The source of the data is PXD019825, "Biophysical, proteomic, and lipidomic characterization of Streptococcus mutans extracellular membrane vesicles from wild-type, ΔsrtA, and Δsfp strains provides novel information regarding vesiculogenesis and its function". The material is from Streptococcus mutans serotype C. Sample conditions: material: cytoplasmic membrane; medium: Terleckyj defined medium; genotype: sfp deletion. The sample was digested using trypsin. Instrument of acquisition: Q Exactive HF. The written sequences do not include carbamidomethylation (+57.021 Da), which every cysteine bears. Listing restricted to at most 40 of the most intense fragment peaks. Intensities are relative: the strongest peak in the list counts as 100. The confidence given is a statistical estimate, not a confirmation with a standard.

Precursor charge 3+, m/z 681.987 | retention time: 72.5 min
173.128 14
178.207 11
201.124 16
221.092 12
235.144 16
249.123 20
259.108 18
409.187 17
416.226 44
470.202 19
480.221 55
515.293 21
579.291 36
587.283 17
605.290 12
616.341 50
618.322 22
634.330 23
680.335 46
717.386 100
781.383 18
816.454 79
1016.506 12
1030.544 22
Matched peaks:
| m/z | ion |
|---|---|
| 409.187 | y3 |
| 480.221 | y4 |
| 579.291 | y5 |
| 680.335 | y6 |
| 781.383 | y7 |
| 605.290 | b6 |
| 416.226 | y4-CH4SO |
| 515.293 | y5-CH4SO |
| 616.341 | y6-CH4SO |
| 717.386 | y7-CH4SO |
| 1016.506 | y11-CH4SO |
| 259.108 | b2-H2O |
| 587.283 | b6-H2O |
| 249.123 | a2 |
Best match: EFGATVIDMGGGQTTVASM[+15.9949]R - 90%
Modifications: oxidation on M19
Chemical formula: C84H138N24O31S2
Matched intensity: 67%
Backbone bonds with an ion: 6 of 19
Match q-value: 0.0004
Source protein: Cell division protein FtsA (ftsA, A0AAX1JZP4)
Species: Streptococcus mutans